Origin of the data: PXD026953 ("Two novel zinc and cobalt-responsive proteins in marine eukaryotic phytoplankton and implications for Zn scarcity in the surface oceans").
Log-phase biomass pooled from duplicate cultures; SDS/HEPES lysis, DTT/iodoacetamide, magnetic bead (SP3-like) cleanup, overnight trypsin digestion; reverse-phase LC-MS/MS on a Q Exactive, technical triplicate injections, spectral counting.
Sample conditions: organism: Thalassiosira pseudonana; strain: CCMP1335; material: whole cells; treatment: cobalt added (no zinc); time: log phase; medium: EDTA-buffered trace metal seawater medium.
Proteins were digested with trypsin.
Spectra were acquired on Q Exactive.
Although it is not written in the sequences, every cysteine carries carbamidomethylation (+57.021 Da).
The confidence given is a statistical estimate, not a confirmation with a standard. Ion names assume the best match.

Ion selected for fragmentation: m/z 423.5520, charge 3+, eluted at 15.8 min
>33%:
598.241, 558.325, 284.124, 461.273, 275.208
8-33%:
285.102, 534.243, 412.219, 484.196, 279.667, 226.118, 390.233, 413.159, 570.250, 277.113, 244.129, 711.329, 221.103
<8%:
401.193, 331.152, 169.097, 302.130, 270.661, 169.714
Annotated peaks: 169.097 (int. PA), 221.103 (b2-64), 244.129 (int. DK), 270.661 (y5-18^2), 275.208 (y2), 279.667 (y5^2), 284.124 (int. PAD), 285.102 (b2), 390.233 (y3), 412.219 (int. PADK), 413.159 (b3), 461.273 (y4), 484.196 (b4), 534.243 (b5-64), 558.325 (y5), 570.250 (a5), 598.241 (b5), 711.329 (b6)
Putative peptide: HM(ox)QANLPADKK
How sure: almost certain
Elemental formula: C53H89N17O17S
Monoisotopic mass: 1267.6343 Da
Precursor mass error: -0.1 ppm
Explained intensity: 91%
Residues whose order the peaks leave open: H1-M2